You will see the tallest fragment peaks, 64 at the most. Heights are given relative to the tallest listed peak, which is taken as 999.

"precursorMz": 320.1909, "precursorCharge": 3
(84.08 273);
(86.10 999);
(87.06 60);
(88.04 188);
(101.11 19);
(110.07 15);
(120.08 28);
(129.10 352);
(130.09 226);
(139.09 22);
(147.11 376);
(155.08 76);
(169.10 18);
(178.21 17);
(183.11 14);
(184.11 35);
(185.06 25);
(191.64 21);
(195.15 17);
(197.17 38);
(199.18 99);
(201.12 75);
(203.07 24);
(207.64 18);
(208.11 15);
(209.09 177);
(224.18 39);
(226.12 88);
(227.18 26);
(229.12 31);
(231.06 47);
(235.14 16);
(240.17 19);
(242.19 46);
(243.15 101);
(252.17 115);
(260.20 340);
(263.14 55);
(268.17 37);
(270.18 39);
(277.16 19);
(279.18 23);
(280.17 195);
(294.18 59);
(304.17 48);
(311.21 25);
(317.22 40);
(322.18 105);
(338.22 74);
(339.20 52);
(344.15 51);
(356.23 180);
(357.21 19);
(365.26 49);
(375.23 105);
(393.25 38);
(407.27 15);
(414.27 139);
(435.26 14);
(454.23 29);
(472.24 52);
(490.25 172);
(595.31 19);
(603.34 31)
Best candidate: GKGLIDN(deam)IK [almost certain]
Theoretical neutral mass: 957.5495 Da; Stretches of unproven order: G1-G3
Annotation:
147.11 → y1
260.20 → y2
375.23 → y3
490.25 → y4
603.34 → y5
243.15 → b3
356.23 → b4
129.10 → y1-H2O
130.09 → y1-NH3
242.19 → y2-H2O
357.21 → y3-H2O
472.24 → y4-H2O
169.10 → b2-NH3
226.12 → b3-NH3
338.22 → b4-H2O
339.20 → b4-NH3
199.18 → internal LI-CO
201.12 → internal ID-CO
203.07 → internal DN(deam)-CO
227.18 → internal LI
229.12 → internal ID
231.06 → internal DN(deam)
344.15 → internal IDN(deam)
84.08 → immonium K-NH3
86.10 → immonium L/I
88.04 → immonium D
101.11 → immonium K

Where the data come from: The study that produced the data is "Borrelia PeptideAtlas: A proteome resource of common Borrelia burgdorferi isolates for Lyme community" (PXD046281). Material from Borreliella burgdorferi was analysed. Recorded for this sample: run type: fraction series; strain: B31-5A4; extract: total proteome, high pH reversed-phase fractionation; fraction: fraction 13.